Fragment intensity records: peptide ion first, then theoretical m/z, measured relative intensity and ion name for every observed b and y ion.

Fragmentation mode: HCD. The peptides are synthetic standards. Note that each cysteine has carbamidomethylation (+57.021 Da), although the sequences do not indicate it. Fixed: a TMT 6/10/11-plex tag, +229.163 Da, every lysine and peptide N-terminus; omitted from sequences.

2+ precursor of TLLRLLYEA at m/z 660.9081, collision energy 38
219.0975,9 y2
331.2179,27 b1
357.2472,51 b4²⁺
382.1609,11 y3
413.7892,12 b5²⁺
444.3019,33 b2
470.3313,37 b6²⁺
551.8629,41 b7²⁺
557.3860,22 b3
616.3842,100 b8²⁺
713.4871,4 b4
764.4301,7 y6
826.5712,2 b5
877.5142,10 y7
939.6553,9 b6
990.5983,18 y8
1102.7186,4 b7

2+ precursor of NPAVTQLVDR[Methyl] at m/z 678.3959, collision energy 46
189.1346,100 y1
304.1616,5 y2
344.2131,71 b1
403.2299,4 y3
441.2659,12 b2
512.3030,43 b3
516.3140,4 y4
611.3714,25 b4
644.3726,3 y5
712.4191,12 b5
745.4203,6 y6
840.4777,8 b6
844.4887,5 y7
915.5258,4 y8
1012.5786,10 y9

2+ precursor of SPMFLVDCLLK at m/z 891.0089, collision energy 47
317.2022,100 b1
376.2757,70 y1
414.2550,7 b2
489.3598,26 y2
545.2955,47 b3
602.4438,7 y3
692.3639,43 b4
762.4745,12 y4
805.4479,15 b5
877.5015,5 y5
904.5164,3 b6
976.5699,3 y6
1019.5433,9 b7
1089.6539,1 y7
1179.5740,1 b8

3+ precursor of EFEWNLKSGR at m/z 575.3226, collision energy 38
175.1190,39 y1
232.1404,11 y2
319.1725,19 y3
338.7188,6 y4²⁺
359.2128,44 b1
395.2608,15 y5²⁺
452.2823,9 y6²⁺
506.2812,31 b2
545.3220,93 y7²⁺
609.8433,14 y8²⁺
635.3238,100 b3
676.4304,11 y4
683.3774,64 y9²⁺
703.3976,35 b7²⁺
746.9136,13 b8²⁺
775.4244,48 b9²⁺
789.5144,5 y5
821.4031,20 b4
903.5573,8 y6
935.4460,21 b5
1048.5302,4 b6
1089.6366,3 y7

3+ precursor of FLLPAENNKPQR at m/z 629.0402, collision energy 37
175.1190,30 y1
303.1775,1 y2
377.2386,45 b1
379.2477,8 y4²⁺
400.2303,30 y3
436.2692,5 y5²⁺
490.3227,70 b2
493.2906,38 y6²⁺
557.8120,5 y7²⁺
593.3305,4 y8²⁺
603.4067,100 b3
641.8569,95 y9²⁺
698.3989,33 y10²⁺
700.4595,1 b4
743.4451,31 b9²⁺
754.9410,26 y11²⁺
757.4882,3 y4
771.4966,13 b5
791.9715,1 b10²⁺
856.0008,18 b11²⁺
871.5311,4 y5
900.5392,13 b6
985.5740,8 y6
1014.5822,3 b7
1114.6166,5 y7
1185.6538,6 y8
1282.7065,54 y9
1395.7905,5 y10
1508.8746,2 y11

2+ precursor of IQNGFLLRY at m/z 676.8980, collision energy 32
182.0812,23 y1
338.1823,11 y2
343.2543,74 b1
451.2664,10 y3
471.3128,22 b2
585.3558,24 b3
586.3611,88 b8²⁺
768.4403,17 y6
789.4457,97 b5
882.4832,33 y7
902.5297,100 b6
1010.5418,94 y8
1015.6138,39 b7

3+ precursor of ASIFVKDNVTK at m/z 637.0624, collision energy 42
301.2073,75 b1
376.2757,73 y1
388.2393,100 b2
477.3234,84 y2
501.3234,76 b3
552.8627,22 b6²⁺
576.3918,25 y3
581.8635,24 y6²⁺
610.3762,94 b7²⁺
648.3918,82 b4
667.3976,51 b8²⁺
690.4348,73 y4
704.9318,35 y8²⁺
716.9318,16 b9²⁺
747.4603,43 b5
761.4739,12 y9²⁺
767.4557,6 b10²⁺
804.9899,24 y10²⁺
805.4617,53 y5
1162.7196,8 y6
1261.7880,6 y7

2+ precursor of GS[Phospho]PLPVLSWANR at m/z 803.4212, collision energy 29
175.1190,11 y1
287.1917,13 b1
289.1619,2 y2
360.1990,3 y3
454.1900,78 b2
546.2783,3 y4
633.3104,7 y5
664.3268,21 b4
860.4481,4 b6
942.5156,29 y8
973.5321,4 b7
1152.6523,100 y10
1317.6805,2 b10

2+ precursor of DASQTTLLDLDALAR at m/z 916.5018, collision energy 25
175.1190,21 y1
246.1561,4 y2
345.1971,29 b1
416.2343,17 b2
430.2773,100 y4
503.2663,15 b3
631.3249,19 b4
658.3882,99 y6
732.3726,15 b5
773.4152,12 y7
833.4202,16 b6
886.4993,16 y8
946.5043,20 b7
999.5833,7 y9
1059.5884,15 b8
1100.6310,13 y10
1174.6154,80 b9
1201.6787,15 y11
1329.7373,6 y12
1402.7263,71 b11
1416.7693,16 y13
1473.7634,8 b12
1487.8064,17 y14
1586.8475,6 b13
1657.8846,11 b14

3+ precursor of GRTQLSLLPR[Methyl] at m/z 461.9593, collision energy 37
143.5973,1 y2²⁺
189.1346,62 y1
200.1394,1 y3²⁺
222.1500,20 b2²⁺
272.6739,8 b3²⁺
286.1874,56 y2
287.1917,13 b1
336.7032,15 b4²⁺
393.2452,9 b5²⁺
399.2714,46 y3
436.7612,64 b6²⁺
443.2928,8 b2
471.2926,4 y8²⁺
493.3032,100 b7²⁺
512.3555,48 y4
544.3405,34 b3
549.3431,2 y9²⁺
549.8453,64 b8²⁺
598.3716,3 b9²⁺
599.3875,100 y5
672.3990,2 b4
712.4716,23 y6
840.5302,6 y7
872.5151,6 b6
941.5778,10 y8
985.5992,10 b7
1098.6832,3 b8

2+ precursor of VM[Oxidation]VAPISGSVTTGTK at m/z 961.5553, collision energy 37
329.2386,81 b1
376.2757,67 y1
476.2740,49 b2
477.3234,16 y2
534.3448,50 y3
575.3424,40 b3
635.3926,41 y4
638.8691,5 y11²⁺
646.3796,48 b4
674.3877,4 y12²⁺
736.4402,56 y5
743.4323,4 b5
835.5087,17 y6
856.5164,8 b6
922.5406,15 y7
943.5484,9 b7
979.5621,27 y8
1066.5941,44 y9
1087.6019,4 b9
1179.6782,10 y10
1186.6703,2 b10
1276.7310,100 y11
1287.7180,2 b11
1347.7681,32 y12
1445.7871,2 b13
1446.8365,11 y13
1593.8719,2 y14

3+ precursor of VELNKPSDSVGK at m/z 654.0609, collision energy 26
329.2386,13 b1
376.2757,3 y1
433.2972,10 y2
458.2812,14 b2
459.7583,2 y7²⁺
521.8367,43 b5²⁺
532.3656,4 y3
570.3631,2 b6²⁺
571.3653,6 b3
613.8791,6 b7²⁺
619.3976,65 y4
638.3873,10 y8²⁺
671.3926,100 b8²⁺
685.4082,5 b4
695.4088,8 y9²⁺
714.9086,7 b9²⁺
734.4246,5 y5
751.9507,15 y10²⁺
764.4427,8 b10²⁺
792.9535,1 b11²⁺
816.4720,19 y11²⁺
821.4566,2 y6
918.5094,22 y7
1042.6661,2 b5